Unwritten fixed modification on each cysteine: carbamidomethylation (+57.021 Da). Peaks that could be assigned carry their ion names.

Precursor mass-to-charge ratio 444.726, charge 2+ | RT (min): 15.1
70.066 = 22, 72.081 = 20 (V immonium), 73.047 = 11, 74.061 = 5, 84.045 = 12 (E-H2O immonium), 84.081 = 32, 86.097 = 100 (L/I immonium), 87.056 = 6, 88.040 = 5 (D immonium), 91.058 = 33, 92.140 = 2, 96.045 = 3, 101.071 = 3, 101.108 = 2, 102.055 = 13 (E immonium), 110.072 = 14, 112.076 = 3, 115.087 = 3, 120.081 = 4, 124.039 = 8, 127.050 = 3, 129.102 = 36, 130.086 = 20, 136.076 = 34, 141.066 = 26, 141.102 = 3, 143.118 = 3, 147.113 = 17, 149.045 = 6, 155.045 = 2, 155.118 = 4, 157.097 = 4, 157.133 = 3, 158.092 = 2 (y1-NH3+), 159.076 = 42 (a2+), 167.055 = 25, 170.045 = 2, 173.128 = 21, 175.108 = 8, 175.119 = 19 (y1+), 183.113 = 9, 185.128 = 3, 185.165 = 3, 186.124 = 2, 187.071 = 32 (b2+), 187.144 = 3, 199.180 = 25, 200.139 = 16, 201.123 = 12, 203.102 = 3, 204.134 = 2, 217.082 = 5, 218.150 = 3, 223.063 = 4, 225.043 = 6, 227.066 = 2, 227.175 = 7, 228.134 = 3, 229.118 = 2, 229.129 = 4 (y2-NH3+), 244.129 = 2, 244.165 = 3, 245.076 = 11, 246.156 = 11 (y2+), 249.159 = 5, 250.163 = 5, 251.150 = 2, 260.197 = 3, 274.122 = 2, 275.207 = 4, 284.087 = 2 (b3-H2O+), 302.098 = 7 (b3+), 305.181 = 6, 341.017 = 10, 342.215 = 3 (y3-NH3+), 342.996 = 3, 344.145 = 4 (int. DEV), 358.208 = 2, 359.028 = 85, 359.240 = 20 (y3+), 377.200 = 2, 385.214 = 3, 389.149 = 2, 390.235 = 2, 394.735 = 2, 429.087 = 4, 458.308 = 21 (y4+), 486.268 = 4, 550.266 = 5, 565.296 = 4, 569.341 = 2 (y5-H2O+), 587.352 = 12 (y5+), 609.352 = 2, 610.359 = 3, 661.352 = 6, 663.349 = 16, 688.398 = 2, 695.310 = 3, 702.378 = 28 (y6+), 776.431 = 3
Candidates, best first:
1. GEDEVIAR (very strong, 99%)
Mods: none | Molecular formula: C36H61N11O15 | Monoisotopic mass: 887.4349 Da | From protein: Sarcosine oxidase alpha subunit (COPRO5265_0271, B5Y792) | Taxon: Coprothermobacter proteolyticus | Stretches of unproven order: G1-E2

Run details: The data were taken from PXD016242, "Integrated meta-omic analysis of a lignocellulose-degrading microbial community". Recorded for this sample: organism: SEM1b microbial consortium (Ruminiclostridium thermocellum, Coprothermobacter proteolyticus, Methanothermobacter thermautotrophicus and others); material: cells from culture; medium: spruce cellulose medium; time: 23 h. The protease here was trypsin. Fragmentation: HCD; instrument: Q Exactive.